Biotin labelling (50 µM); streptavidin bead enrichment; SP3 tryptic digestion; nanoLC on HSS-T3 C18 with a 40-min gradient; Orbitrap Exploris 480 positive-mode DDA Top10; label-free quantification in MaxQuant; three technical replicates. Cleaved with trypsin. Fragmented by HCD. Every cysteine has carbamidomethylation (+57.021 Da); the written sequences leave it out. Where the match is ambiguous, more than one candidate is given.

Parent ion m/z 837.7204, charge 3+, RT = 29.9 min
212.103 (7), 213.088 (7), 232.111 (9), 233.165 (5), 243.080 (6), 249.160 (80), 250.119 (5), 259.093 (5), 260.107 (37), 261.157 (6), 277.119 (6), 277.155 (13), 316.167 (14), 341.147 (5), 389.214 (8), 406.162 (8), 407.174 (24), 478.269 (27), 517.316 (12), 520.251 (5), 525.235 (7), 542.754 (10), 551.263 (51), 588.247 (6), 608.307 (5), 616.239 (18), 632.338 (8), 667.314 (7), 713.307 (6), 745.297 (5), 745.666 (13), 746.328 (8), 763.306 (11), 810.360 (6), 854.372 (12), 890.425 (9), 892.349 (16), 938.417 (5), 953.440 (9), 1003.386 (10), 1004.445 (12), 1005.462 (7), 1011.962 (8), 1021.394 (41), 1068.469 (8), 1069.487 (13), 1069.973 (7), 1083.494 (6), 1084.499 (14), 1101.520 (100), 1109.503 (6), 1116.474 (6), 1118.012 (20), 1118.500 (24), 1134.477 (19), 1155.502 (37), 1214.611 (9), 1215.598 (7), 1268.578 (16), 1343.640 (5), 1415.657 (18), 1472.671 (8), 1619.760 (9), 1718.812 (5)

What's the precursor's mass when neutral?
The calculation (m/z − 1.00728) × 3 returns 2510.139 Da.

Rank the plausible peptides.
YLPDGSCVFEEIPNEEDKNQK
Assignment confidence: confident

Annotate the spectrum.
212.103 is int. PN, 213.088 is int. PD, 249.160 is a2, 259.093 is int. EE, 277.119 is int. FE, 277.155 is b2, 341.147 is int. PNE, 389.214 is y3, 406.162 is int. FEE, 517.316 is y4, 542.754 is y9-NH3++, 551.263 is y9++, 616.239 is int. PDGSCV, 632.338 is y5, 713.307 is int. PNEEDK, 745.666 is y19+++, 890.425 is y7, 1004.445 is y8, 1011.962 is y17++, 1069.487 is y18++, 1083.494 is y9-H2O, 1084.499 is y9-NH3, 1101.520 is y9, 1109.503 is y19-NH3++, 1118.012 is y19++, 1214.611 is y10, 1343.640 is y11, 1472.671 is y12, 1619.760 is y13, 1718.812 is y14
Another precursor seems to contribute: VCFLSDVCSEPAYK/2 at m/z 837.88, with 260.107 is b2, 407.174 is b3, 478.269 is y4, 854.372 is y7, 953.440 is y8, 1068.469 is y9, 1155.502 is y10, 1268.578 is y11, 1415.657 is y12